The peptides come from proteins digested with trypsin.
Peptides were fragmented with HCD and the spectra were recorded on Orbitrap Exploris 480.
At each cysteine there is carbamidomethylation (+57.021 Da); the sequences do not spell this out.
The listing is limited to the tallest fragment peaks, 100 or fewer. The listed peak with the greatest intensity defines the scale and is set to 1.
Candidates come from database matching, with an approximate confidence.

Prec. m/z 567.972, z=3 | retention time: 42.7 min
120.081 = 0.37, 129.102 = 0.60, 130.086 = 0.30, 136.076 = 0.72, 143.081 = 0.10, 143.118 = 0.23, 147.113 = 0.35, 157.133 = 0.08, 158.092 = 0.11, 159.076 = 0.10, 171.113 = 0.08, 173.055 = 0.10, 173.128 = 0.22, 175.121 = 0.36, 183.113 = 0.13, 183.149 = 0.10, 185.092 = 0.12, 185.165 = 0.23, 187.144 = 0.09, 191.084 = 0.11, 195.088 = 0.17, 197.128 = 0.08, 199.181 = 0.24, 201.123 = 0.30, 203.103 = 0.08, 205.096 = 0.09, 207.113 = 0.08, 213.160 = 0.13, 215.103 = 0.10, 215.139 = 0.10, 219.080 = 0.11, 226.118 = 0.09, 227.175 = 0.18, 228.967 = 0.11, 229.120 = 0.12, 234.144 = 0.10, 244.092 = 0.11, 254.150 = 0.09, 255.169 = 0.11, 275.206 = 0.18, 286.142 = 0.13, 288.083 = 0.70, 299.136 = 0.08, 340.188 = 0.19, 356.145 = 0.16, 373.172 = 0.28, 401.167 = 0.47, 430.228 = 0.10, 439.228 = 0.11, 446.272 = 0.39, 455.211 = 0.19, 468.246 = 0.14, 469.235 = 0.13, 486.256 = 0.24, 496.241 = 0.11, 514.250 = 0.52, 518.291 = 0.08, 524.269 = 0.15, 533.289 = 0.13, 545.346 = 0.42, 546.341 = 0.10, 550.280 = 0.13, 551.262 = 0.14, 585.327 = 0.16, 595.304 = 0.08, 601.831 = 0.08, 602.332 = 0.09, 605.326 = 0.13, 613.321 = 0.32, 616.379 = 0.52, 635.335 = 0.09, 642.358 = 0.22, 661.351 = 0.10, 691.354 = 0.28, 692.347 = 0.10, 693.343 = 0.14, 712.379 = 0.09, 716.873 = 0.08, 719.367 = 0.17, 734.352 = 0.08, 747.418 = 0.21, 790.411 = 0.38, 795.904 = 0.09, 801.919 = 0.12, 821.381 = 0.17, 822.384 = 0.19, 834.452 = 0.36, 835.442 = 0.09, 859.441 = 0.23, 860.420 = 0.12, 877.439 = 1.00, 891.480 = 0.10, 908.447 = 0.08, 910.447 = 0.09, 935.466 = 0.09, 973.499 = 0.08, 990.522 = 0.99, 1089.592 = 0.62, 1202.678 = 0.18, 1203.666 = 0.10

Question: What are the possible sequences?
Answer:
  VN[+0.9840]GDLLVISANSQDKK (firm)

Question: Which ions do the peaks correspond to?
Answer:
129.102  y1-18
130.086  y1-17
147.113  y1
215.103  b2
275.206  y2
286.142  int(GDL)
288.083  int(N[+0.9840]GD)
401.167  int(N[+0.9840]GDL)
439.228  y8(2+)
518.291  y4
585.327  a6
595.304  b6-18
605.326  y5
613.321  b6
712.379  b7
719.367  y6
790.411  y7
801.919  y15(2+)
860.420  y8-17
877.439  y8
973.499  y9-17
990.522  y9
1089.592  y10
1202.678  y11

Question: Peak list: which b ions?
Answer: b2, b6 and b7.

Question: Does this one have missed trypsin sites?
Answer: 1 found, after K15.

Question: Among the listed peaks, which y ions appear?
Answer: y1, y2, y4, y5, y6, y7, y8, y9, y10, y11 and y15.